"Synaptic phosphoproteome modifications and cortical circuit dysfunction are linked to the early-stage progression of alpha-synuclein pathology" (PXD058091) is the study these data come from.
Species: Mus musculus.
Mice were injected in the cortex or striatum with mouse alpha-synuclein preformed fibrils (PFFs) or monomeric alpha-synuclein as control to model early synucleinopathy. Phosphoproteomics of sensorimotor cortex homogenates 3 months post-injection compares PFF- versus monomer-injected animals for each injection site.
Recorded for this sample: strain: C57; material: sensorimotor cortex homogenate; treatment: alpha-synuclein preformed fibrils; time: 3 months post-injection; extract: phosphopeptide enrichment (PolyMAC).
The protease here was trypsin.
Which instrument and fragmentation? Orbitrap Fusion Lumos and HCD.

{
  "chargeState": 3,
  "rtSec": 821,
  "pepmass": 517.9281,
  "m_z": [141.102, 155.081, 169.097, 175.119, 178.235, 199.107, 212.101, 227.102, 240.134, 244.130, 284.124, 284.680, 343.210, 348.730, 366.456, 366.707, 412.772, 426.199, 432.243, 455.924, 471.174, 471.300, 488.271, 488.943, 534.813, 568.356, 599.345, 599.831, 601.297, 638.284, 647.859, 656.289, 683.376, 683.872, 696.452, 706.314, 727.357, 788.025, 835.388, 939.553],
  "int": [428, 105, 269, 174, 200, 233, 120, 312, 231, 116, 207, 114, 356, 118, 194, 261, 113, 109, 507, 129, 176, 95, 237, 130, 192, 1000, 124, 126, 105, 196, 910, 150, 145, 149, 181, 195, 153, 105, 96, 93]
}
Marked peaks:
m/z 175.119: y(1)
m/z 343.210: y(3)
m/z 227.102: b(2)
m/z 199.107: a(2)
Hits: {"EPVAQMPLMPDAPR": "low"}